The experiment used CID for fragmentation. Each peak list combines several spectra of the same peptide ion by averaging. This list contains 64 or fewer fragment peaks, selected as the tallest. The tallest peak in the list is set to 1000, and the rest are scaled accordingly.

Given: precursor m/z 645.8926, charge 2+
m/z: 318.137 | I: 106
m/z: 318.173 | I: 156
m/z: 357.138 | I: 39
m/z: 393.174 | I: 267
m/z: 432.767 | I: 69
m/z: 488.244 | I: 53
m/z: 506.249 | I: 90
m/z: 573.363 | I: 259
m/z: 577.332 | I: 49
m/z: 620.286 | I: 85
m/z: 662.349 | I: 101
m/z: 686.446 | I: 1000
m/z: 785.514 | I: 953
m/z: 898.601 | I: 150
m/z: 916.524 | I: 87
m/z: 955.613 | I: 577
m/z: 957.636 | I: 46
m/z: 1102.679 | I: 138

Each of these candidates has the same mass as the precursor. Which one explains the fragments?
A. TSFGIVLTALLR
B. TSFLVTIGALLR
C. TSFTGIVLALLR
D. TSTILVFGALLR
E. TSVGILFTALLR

Select A (TSFGIVLTALLR).

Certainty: 99%
Ion assignments:
686.446	y6
785.514	y7
955.613	y9
393.174	b4
573.363	y5
318.173	internal-FGI
898.601	y8
1102.679	y10
318.137	b3-18
506.249	b5
488.244	b5-18